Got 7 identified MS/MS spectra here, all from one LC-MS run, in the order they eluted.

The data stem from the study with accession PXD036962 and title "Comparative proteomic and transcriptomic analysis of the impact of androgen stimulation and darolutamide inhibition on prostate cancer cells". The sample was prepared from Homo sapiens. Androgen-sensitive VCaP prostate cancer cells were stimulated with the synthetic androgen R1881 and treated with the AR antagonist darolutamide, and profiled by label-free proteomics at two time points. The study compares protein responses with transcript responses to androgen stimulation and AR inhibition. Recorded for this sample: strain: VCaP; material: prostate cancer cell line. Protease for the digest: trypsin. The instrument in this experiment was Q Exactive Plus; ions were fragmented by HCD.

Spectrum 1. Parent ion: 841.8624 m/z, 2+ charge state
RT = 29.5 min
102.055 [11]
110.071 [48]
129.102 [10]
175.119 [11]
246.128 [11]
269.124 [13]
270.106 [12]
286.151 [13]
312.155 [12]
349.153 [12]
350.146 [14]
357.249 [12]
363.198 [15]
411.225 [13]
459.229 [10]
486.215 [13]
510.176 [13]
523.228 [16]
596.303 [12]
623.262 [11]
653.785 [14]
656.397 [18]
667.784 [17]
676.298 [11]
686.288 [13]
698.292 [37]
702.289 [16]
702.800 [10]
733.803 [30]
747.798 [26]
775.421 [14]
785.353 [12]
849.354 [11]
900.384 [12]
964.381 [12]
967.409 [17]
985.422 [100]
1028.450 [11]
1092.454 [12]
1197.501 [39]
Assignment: ERPQETEDPDHC(cam)LG [90%]
Molecular formula: C67H103N21O28S | Calculated mass: 1681.7002 Da
Fragment matches: a1 102.055; immonium H 110.071; b2-NH3 269.124; b2 286.151; y3 349.153; int. PDH 350.146; y4 486.215; int. PDHC(cam) 510.176; int. PDHC(cam)L 623.262; b11++ 667.784; y6 698.292; b12++ 747.798; b8-H2O 967.409; b8 985.422; b10 1197.501

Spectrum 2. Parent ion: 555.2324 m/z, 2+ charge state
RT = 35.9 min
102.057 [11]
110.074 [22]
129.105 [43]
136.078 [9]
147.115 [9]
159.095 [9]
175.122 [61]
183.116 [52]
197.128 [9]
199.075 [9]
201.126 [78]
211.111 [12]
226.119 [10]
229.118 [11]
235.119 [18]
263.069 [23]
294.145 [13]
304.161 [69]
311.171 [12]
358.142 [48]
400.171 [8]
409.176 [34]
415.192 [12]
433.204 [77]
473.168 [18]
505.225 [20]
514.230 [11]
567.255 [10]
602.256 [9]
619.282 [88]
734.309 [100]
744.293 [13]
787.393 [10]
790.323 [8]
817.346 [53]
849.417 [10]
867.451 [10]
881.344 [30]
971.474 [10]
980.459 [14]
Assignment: EVM(ox)DWEER [99%]
Molecular formula: C46H68N12O18S | Calculated mass: 1108.4495 Da
Fragment matches: b2 229.118; int. M(ox)D 263.069; y2 304.161; b3-H2O 358.142; y3-H2O 415.192; y3 433.204; b4-H2O 473.168; y4-NH3 602.256; y4 619.282; y5 734.309; y6-CH4SO 817.346; y6 881.344

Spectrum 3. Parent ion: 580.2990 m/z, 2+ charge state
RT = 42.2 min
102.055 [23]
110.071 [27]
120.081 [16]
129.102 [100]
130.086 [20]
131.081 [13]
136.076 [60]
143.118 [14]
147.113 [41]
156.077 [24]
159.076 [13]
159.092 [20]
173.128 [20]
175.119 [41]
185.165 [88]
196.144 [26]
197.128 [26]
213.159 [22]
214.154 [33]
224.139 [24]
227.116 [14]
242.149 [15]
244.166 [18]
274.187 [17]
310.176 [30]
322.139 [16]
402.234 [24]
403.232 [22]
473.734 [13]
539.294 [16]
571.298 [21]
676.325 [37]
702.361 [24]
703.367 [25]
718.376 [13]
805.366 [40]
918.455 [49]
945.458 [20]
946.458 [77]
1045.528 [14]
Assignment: QLIESADEVR [90%]
Molecular formula: C48H82N14O19 | Calculated mass: 1158.5881 Da
Fragment matches: immonium E 102.055; y1 175.119; a2 214.154; b2-H2O 224.139; b2 242.149; y2 274.187; y3 403.232; y6 676.325; y7 805.366; y8 918.455

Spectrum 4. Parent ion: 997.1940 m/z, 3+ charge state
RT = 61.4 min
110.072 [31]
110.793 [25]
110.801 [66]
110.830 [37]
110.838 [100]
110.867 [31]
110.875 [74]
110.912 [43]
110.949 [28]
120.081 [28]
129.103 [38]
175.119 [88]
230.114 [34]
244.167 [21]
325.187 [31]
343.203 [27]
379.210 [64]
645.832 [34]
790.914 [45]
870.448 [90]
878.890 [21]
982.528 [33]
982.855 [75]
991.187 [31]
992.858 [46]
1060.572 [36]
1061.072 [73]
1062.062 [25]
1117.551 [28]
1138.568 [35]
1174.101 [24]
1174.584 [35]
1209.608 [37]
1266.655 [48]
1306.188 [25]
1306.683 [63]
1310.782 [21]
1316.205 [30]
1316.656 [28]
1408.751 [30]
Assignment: AASIVLAAGWSRPETATPPSRPPPAEGFR [90%]
Molecular formula: C134H209N39O39 | Calculated mass: 2988.5570 Da
Fragment matches: immonium F 120.081; y1 175.119; b3 230.114; b4-H2O 325.187; b4 343.203; y3 379.210; y12-NH3++ 645.832; y15++ 790.914; y8 870.448; b20++ 982.528; precursor-H2O+++ 991.187; b21++ 1060.572; b21++ isotope 1061.072; y21-NH3++ 1138.568; y22-NH3++ 1174.101; y23-NH3++ 1209.608; b26++ 1306.188; b26++ isotope 1306.683; y13 1408.751

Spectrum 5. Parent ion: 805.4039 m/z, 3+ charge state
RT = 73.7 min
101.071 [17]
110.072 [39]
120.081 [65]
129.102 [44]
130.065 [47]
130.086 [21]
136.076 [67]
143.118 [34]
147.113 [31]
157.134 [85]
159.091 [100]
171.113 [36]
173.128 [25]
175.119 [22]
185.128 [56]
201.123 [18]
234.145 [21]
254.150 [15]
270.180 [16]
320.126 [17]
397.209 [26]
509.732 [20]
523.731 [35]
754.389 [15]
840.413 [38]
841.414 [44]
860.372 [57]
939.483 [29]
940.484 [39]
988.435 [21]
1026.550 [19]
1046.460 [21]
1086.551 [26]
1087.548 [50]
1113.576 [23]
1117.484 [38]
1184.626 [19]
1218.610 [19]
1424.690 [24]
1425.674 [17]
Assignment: HVM(ox)NFTNWAIASGSSTALLYSK [90%]
Molecular formula: C108H164N28O33S | Calculated mass: 2413.1736 Da
Fragment matches: immonium H 110.072; immonium F 120.081; y1-H2O 129.102; y1-NH3 130.086; immonium Y 136.076; y1 147.113; int. AI-CO 157.134; immonium W 159.091; int. AI 185.128; y2 234.145; y3 397.209; b8++ 523.731; b7 860.372; y10 1026.550; b8 1046.460; y11 1113.576; b9 1117.484; y12 1184.626

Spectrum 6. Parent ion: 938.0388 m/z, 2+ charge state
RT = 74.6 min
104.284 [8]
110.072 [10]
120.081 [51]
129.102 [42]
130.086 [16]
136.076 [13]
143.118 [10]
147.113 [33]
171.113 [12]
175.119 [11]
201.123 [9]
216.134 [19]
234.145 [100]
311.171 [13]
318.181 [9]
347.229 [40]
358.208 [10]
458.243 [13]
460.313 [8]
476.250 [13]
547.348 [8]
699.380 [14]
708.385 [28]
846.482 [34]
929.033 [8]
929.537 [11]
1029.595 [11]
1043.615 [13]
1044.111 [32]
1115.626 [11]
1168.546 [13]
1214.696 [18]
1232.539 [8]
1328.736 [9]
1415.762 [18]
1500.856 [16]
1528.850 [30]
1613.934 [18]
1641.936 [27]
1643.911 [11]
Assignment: GLFSAITRPTAVNSLISK [99%]
Molecular formula: C84H143N23O25 | Calculated mass: 1874.0625 Da
Fragment matches: immonium F 120.081; y1-H2O 129.102; y1-NH3 130.086; a2 143.118; y1 147.113; b2 171.113; int. SL 201.123; y2-H2O 216.134; y2 234.145; b3 318.181; y3 347.229; b5-H2O 458.243; y4 460.313; b5 476.250; y5 547.348; b14-H2O++ 699.380; b14++ 708.385; b8 846.482; precursor-H2O++ 929.033; precursor-H2O++ isotope 929.537; y10 1029.595; b11 1115.626; b12 1214.696; b13 1328.736; b14 1415.762; a15 1500.856; b15 1528.850; a16 1613.934; b16 1641.936

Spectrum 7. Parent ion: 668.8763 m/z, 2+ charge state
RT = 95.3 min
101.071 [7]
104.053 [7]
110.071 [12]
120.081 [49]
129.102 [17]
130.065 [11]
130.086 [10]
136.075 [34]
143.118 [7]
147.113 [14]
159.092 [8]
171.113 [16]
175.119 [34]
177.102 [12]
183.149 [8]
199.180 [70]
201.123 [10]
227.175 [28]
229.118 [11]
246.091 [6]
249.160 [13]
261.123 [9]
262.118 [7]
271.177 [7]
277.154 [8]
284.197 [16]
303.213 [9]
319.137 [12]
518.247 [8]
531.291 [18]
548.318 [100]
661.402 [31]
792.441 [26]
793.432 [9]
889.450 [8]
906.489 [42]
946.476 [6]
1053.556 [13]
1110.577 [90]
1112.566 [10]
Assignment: LLGFNMIPYLR [99%]
Molecular formula: C64H101N15O14S | Calculated mass: 1335.7373 Da
Fragment matches: immonium M 104.053; immonium F 120.081; immonium Y 136.075; int. LG-CO 143.118; int. LG 171.113; y1 175.119; a2 199.180; b2 227.175; int. NM 246.091; int. YL-CO 249.160; int. PY 261.123; int. FN 262.118; y2-NH3 271.177; int. YL 277.154; b3 284.197; int. GFN 319.137; y4-NH3 531.291; y4 548.318; y5 661.402; y6 792.441; y7-NH3 889.450; y7 906.489; y8 1053.556; y9 1110.577